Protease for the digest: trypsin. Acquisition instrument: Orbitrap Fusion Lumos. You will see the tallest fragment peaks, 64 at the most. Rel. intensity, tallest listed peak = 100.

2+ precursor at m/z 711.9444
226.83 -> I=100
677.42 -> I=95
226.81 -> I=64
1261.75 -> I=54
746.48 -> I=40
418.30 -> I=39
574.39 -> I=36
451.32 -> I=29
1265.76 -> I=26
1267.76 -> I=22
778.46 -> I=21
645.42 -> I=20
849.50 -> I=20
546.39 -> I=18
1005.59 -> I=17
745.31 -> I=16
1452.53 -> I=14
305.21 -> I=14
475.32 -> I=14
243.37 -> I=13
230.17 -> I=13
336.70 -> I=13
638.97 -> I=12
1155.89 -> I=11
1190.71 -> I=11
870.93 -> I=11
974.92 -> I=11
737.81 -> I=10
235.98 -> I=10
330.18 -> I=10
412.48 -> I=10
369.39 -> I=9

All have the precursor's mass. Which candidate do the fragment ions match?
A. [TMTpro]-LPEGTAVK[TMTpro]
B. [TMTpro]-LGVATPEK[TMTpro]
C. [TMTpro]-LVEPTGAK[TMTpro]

Candidate B, [TMTpro]-LGVATPEK[TMTpro]. For the b and y ions, the match counts are 3 for A, 10 for B and 3 for C.

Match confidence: almost certain, 99%
Labelled peaks:
- y3, 677.42
- b5, 746.48
- b1, 418.30
- b3, 574.39
- y1, 451.32
- y4, 778.46
- b4, 645.42
- y5, 849.50
- a3, 546.39
- y7, 1005.59
- whole tag, 305.21
- b2, 475.32